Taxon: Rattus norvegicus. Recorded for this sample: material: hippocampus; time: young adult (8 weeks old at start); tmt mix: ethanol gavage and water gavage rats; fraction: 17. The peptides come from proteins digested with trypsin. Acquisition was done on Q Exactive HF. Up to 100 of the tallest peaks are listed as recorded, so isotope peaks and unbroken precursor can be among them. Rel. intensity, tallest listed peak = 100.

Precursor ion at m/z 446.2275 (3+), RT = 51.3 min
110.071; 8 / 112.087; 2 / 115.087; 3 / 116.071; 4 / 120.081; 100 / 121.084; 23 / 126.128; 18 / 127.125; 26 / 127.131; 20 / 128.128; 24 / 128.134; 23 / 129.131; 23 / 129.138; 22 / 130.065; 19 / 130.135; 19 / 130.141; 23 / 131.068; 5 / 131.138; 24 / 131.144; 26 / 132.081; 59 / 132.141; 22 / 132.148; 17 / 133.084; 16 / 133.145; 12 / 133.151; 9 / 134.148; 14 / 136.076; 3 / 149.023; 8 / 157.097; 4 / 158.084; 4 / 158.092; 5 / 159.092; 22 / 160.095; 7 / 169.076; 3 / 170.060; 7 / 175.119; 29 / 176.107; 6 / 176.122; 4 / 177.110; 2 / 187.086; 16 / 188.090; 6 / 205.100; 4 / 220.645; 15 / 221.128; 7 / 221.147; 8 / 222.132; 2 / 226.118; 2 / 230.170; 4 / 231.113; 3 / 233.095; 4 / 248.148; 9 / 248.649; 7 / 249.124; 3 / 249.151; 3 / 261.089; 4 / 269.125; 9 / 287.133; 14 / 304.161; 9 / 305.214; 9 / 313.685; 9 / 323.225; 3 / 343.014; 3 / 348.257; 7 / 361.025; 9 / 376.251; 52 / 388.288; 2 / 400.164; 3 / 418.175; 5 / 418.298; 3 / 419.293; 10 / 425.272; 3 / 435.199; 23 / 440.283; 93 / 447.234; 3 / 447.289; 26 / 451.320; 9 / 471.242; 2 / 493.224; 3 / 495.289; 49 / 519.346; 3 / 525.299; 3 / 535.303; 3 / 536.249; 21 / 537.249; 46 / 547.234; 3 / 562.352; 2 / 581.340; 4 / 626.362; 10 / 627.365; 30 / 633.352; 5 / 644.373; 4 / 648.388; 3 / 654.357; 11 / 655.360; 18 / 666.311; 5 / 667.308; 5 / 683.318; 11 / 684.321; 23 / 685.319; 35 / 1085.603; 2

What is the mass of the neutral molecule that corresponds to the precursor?
First m/z − 1.00728, then × 3: 1335.661 Da.

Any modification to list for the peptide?
Yes; a TMTpro tag on the N-terminus.

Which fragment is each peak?
175.119	y1 +R
304.161	y2 +E
435.199	y3 +M
536.249	y4 +T
683.318	y5 +F
654.357	b2 +(+304.21)-YW
158.092	y1-NH3
287.133	y2-NH3
418.175	y3-NH3
440.283	a1
626.362	a2
205.100	int TM-CO
221.128	int FT-CO
231.113	int FT-H2O
233.095	int TM
249.124	int FT
261.089	int ME
112.087	Imm-R-NH3
120.081	Imm-F
136.076	Imm-Y
159.092	Imm-W
305.214	intact tag
126.128	reporter ion
127.125	reporter ion
127.131	reporter ion
128.128	reporter ion
128.134	reporter ion
129.131	reporter ion
129.138	reporter ion
130.135	reporter ion
130.141	reporter ion
131.138	reporter ion
131.144	reporter ion
132.141	reporter ion
132.148	reporter ion
133.145	reporter ion
133.151	reporter ion
134.148	reporter ion
121.084	Imm-F+i
160.095	Imm-W+i
176.122	y1+i
222.132	int FT-CO+i

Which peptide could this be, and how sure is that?
(+304.21)-YWFTMER (firm)

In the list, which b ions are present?
b2.

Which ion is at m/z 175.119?
m/z: 175.119 | Ion: y1 | Description: the last residue (R), charge 1+

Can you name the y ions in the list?
y1, y2, y3, y4 and y5.

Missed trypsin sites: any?
No site was missed.